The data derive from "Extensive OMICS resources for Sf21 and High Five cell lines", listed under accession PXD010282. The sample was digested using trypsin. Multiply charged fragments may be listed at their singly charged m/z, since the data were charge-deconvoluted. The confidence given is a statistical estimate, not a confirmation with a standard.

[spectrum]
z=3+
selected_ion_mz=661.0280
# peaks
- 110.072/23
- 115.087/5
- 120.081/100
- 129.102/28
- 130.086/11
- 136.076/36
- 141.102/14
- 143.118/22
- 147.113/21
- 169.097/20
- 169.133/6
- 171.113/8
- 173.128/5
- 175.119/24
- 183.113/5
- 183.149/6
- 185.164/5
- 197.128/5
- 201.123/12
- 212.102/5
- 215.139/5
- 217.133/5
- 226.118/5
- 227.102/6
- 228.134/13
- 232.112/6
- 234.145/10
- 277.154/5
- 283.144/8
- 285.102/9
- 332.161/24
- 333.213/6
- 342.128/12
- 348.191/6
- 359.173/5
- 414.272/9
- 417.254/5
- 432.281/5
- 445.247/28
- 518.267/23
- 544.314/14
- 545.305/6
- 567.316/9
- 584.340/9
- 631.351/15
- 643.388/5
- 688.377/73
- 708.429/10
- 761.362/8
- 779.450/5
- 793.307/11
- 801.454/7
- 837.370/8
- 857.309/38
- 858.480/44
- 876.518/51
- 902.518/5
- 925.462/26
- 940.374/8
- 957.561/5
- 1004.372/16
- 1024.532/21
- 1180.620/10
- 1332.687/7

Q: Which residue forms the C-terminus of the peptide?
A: R = arginine.

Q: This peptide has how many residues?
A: 18 amino acid residues.

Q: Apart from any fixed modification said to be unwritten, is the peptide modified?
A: No modifications to list.

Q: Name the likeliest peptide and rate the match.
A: KLDINPEDVVGIGITNQR
P(correct): 99%
Could also be: n/a

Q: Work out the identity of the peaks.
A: y1 175.119, internal GIG 228.134, internal PED 342.128, y4 518.267, b5-17 567.316, b5 584.340, y5 631.351, y6 688.377, y7 801.454, y8 858.480, b8 925.462, b9 1024.532, b11 1180.620